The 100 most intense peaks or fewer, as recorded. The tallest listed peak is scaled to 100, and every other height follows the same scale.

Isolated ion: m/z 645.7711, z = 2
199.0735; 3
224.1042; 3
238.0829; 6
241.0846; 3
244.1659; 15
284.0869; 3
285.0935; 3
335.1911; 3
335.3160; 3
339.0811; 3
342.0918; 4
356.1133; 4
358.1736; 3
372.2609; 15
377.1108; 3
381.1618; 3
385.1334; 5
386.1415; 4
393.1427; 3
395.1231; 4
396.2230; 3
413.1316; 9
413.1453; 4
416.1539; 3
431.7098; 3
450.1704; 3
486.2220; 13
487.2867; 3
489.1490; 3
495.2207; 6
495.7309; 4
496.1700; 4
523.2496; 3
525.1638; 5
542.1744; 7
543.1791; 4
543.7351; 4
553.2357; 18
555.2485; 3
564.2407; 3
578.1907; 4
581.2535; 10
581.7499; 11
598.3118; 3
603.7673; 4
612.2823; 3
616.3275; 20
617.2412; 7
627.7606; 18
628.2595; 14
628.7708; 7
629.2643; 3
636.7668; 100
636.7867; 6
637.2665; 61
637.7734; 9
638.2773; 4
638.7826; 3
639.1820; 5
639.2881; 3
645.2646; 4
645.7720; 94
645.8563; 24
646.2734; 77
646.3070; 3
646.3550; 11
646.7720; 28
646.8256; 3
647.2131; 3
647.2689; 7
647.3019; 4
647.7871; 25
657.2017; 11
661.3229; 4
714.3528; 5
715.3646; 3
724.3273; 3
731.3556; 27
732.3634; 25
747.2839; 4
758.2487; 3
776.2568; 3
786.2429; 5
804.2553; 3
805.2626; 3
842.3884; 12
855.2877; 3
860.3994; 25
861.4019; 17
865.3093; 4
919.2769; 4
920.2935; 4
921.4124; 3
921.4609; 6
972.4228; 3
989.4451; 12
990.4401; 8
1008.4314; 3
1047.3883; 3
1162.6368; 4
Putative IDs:
1. EGEDEDEDKPK 70%
2. EGDEEDEDKPK 30%
Two adjacent residues could be the other way round.
Peak labels for the leading candidate:
y2 244.17
y3 372.26
b4-18 413.13
y4 487.29
internal EDED 489.15
b5-18 542.17
b5-18 iso1 543.18
y9-18(2+) 543.74
y10(2+) 581.25
y10(2+) iso1 581.75
y5-18 598.31
y5 616.33
precursor-18(2+) 636.77
precursor-18(2+) iso1 637.27
precursor-18(2+) iso2 637.77
precursor-18(2+) iso3 638.28
precursor(2+) 645.77
precursor(2+) iso1 646.27
precursor(2+) iso2 646.77
precursor(2+) iso3 647.27
b6-18 657.20
y6 731.36
y6 iso1 732.36
a7 776.26
b7-18 786.24
b7 804.26
b7 iso1 805.26
y7-18 842.39
y7 860.40
y7 iso1 861.40
b8 919.28
b9 1047.39

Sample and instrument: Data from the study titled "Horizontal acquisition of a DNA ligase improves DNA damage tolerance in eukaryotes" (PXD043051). Sample organism: Adineta vaga. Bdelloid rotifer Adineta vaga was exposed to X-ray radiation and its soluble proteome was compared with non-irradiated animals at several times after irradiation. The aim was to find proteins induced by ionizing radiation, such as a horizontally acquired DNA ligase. Sample conditions: material: whole animal soluble protein extract. Digestion protease: trypsin. Run on timsTOF Pro.